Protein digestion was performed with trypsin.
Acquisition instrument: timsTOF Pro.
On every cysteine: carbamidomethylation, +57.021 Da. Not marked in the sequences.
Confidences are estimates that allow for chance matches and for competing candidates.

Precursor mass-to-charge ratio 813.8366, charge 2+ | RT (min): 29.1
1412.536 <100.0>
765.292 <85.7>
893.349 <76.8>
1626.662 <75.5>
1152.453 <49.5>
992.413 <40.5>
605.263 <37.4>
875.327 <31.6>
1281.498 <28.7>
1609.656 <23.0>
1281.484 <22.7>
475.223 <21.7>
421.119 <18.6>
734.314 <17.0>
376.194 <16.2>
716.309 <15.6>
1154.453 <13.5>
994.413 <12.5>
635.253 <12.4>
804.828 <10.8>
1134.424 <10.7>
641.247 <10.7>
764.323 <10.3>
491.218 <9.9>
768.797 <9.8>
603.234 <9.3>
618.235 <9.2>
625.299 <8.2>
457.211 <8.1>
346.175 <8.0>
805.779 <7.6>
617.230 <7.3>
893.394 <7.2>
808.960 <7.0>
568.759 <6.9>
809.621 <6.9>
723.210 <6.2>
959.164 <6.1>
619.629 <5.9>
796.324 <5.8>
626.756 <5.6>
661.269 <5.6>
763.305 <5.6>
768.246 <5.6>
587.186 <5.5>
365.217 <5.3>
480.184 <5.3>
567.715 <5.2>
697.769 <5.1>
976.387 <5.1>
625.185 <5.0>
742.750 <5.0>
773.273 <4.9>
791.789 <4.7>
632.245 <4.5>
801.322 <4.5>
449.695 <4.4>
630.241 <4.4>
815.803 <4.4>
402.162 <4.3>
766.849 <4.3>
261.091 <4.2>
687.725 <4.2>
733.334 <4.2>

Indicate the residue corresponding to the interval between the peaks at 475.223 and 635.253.
The gap is 160.030, which matches cysteine (C) with carbamidomethylation, residue mass 160.031.

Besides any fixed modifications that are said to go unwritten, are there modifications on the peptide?
No modification to report.

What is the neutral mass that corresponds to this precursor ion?
It is 1625.659 Da, since (m/z − 1.00728) × 2 gives that value.

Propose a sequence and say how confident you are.
TIMECVQCNDGSGR
Confidence: 99%
Competing matches: n/a

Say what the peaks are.
261.09 → internal-ME
346.18 → b3
376.19 → y4
421.12 → internal-MEC
457.21 → b4-H2O
475.22 → b4
491.22 → y5
567.72 → y10-H2O 2+
605.26 → y6
617.23 → b5-H2O
632.25 → y11-H2O 2+
635.25 → b5
641.25 → y11 2+
697.77 → y12-H2O 2+
716.31 → b6-H2O
734.31 → b6
763.31 → y13 2+
765.29 → y7
804.83 → precursor-H2O 2+
875.33 → y8-H2O
893.35 → y8
992.41 → y9
1134.42 → y10-H2O
1152.45 → y10
1281.50 → y11
1412.54 → y12
1626.66 → precursor

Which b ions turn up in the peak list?
b3, b4, b5 and b6.